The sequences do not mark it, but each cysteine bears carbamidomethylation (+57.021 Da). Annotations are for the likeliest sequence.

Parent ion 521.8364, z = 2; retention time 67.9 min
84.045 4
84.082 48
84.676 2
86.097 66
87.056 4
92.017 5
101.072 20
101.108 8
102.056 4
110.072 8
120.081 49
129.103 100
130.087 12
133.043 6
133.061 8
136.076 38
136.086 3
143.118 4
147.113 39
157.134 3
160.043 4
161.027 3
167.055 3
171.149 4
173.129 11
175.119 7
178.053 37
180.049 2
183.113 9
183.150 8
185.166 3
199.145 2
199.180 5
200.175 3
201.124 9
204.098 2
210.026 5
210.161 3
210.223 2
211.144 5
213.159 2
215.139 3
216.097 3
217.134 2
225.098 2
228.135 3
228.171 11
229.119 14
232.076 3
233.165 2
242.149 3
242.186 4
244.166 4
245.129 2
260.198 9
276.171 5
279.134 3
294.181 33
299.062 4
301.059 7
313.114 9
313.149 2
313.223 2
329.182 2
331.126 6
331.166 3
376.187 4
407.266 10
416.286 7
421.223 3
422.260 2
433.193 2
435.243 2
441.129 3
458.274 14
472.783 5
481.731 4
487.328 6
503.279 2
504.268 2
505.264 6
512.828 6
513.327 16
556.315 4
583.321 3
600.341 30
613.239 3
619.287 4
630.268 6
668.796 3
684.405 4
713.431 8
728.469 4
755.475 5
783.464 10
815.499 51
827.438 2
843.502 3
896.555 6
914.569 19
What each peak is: 147.113 -> y1 | 260.198 -> y2 | 416.286 -> y4 | 487.328 -> y5 | 244.166 -> y5^2 | 728.469 -> y7 | 815.499 -> y8 | 914.569 -> y9 | 228.171 -> b2 | 684.405 -> b7 | 896.555 -> b9 | 129.103 -> y1-H2O | 130.087 -> y1-NH3 | 242.186 -> y2-H2O | 210.161 -> b2-H2O | 211.144 -> b2-NH3 | 101.108 -> a1 | 200.175 -> a2 | 512.828 -> parent-H2O^2 | 513.327 -> parent-NH3^2 | 228.135 -> internal AGV | 242.149 -> internal IAG | 329.182 -> internal SQI | 84.045 -> Q-NH3 immonium | 84.082 -> K-NH3 immonium | 86.097 -> L/I immonium | 101.072 -> Q immonium
Best candidate: KVSQIAGVLK [0.99]
Mods: none | Matched intensity: 48% | Bond coverage: 8 of 9 | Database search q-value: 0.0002 | Source protein: Acetyl-coenzyme A synthetase 2 (ACS2, P52910) | Position in protein: 131-140

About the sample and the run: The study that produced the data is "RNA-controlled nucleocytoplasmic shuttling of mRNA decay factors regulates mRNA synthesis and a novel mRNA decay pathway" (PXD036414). Organism: Saccharomyces cerevisiae. Protease for the digest: trypsin. The peptide ions were fragmented by HCD; the mass spectrometer was Q Exactive.